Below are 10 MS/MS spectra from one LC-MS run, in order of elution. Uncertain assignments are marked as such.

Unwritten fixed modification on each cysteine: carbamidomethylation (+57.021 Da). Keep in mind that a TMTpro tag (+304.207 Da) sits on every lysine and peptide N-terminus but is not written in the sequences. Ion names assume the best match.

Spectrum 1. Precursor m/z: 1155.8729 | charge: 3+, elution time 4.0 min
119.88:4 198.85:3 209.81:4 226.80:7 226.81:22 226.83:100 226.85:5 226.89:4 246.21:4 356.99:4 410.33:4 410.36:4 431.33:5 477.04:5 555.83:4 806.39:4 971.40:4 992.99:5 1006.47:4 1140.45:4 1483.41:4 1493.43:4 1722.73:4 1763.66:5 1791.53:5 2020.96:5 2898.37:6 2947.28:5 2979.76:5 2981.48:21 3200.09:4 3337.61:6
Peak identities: nothing assigned
Interpretation: no confident match

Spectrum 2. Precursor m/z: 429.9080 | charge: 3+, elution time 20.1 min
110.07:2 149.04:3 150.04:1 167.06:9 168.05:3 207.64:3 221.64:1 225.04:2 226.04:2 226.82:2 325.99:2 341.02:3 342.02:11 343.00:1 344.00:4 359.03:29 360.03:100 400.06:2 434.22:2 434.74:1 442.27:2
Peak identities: 434.74 y7++, 110.07 immonium H
Interpretation: DVTAEHRR (60%)

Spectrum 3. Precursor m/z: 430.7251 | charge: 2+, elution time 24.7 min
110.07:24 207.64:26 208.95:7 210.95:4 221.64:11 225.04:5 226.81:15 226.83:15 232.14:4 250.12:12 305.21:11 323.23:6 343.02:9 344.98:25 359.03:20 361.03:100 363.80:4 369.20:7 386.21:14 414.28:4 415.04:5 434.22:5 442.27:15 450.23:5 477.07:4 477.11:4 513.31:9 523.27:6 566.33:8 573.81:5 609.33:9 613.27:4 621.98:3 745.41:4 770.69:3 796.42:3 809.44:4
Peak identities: nothing assigned
Interpretation: none found

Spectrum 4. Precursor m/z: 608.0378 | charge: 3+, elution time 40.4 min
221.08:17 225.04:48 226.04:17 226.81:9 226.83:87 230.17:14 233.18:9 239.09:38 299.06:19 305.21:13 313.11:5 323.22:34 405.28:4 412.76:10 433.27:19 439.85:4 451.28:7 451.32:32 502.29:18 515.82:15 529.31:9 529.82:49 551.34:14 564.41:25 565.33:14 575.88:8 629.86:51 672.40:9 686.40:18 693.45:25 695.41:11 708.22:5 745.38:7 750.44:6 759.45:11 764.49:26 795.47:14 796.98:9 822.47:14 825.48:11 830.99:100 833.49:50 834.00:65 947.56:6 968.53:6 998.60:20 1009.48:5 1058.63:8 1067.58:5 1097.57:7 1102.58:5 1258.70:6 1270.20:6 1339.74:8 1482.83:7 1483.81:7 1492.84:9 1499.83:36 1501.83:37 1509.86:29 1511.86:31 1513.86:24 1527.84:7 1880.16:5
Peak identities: nothing assigned
Interpretation: no confident match

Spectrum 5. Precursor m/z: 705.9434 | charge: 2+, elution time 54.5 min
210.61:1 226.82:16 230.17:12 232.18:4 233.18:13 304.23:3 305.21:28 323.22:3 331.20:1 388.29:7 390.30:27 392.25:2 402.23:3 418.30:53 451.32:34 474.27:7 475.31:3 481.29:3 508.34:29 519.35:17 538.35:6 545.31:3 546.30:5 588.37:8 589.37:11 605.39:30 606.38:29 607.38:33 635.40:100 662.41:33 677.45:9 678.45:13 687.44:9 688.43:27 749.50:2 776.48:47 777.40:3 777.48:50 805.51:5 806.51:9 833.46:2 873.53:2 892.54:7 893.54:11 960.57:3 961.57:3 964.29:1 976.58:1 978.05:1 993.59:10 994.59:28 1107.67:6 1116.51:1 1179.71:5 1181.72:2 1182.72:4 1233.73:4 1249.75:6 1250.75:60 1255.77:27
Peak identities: 451.32 y1 +K, 538.35 y2 +S, 635.40 y3 +P, 805.51 y5 +VA, 892.54 y6 +S, 993.59 y7 +T, 418.30 b1 +I, 519.35 b2 +T, 606.38 b3 +S, 776.48 b5 +VA, 873.53 b6 +P, 960.57 b7 +S, 688.43 y4-H2O, 588.37 b3-H2O, 687.44 b4-H2O, 390.30 a1, 305.21 tag ion
Interpretation: ITSVAPSK (85%)
Chemical formula: C51[13C]14H113N11[15N]4O18
Calculated monoisotopic mass: 1409.8739 Da
Share of listed intensity explained: 47%
Organism: Bdellovibrio bacteriovorus

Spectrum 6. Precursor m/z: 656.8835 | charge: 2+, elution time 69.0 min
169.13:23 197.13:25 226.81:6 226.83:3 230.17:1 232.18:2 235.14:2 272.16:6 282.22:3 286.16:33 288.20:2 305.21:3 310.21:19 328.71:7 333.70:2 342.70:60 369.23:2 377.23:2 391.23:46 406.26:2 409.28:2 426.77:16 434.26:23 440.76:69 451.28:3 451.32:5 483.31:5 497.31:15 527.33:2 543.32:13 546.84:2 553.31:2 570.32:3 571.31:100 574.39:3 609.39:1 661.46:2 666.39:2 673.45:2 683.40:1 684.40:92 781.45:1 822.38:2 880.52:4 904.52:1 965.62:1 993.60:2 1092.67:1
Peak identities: nothing assigned
Interpretation: unknown

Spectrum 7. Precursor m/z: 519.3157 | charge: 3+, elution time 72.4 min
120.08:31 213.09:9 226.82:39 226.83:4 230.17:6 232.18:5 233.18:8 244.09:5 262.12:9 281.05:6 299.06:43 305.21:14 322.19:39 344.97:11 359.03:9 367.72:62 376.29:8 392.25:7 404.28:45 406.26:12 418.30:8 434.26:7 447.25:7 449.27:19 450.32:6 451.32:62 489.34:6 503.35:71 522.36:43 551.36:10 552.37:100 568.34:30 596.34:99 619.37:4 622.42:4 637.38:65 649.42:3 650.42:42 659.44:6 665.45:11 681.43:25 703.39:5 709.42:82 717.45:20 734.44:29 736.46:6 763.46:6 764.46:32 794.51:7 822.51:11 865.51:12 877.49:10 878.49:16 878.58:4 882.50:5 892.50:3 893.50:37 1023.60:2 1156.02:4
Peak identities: nothing assigned
Interpretation: no confident match

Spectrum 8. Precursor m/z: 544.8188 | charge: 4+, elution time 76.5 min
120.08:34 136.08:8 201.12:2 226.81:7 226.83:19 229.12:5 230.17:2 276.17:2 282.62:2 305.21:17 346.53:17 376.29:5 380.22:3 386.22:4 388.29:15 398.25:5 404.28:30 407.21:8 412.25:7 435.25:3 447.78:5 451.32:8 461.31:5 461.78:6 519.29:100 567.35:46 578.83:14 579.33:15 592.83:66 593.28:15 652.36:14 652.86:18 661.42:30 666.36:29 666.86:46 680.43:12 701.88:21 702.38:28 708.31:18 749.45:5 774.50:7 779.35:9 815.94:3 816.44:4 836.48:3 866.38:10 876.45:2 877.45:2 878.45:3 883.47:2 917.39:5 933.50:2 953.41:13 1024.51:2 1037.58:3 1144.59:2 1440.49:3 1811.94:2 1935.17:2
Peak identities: nothing assigned
Interpretation: unknown

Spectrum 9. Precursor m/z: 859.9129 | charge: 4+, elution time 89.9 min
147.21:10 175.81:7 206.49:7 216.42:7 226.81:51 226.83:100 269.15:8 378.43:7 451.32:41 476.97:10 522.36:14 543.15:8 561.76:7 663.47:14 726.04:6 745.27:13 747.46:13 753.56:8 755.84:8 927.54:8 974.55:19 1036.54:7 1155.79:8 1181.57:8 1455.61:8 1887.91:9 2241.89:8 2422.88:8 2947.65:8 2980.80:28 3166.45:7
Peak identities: nothing assigned
Interpretation: unknown

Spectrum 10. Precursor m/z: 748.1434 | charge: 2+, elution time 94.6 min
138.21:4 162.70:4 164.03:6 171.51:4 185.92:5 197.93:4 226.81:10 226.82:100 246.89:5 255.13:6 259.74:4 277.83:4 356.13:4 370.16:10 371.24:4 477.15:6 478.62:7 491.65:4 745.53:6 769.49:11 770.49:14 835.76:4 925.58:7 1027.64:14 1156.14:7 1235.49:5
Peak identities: nothing assigned
Interpretation: unknown

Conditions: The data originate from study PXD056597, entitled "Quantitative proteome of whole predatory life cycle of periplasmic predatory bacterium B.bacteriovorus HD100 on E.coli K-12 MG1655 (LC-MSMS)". Organism(s): Bdellovibrio bacteriovorus HD100. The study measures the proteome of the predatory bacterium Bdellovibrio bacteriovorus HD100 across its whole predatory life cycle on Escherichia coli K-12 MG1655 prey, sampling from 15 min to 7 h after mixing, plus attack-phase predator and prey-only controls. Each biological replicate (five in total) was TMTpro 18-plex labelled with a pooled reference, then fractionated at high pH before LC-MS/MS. Recorded for this sample: strain: HD100 and K-12 MG1655; material: cell pellet; genotype: wild type; medium: Ca/HEPES buffer. Enzyme used for proteolysis: trypsin. Acquisition was done on Orbitrap Fusion Lumos.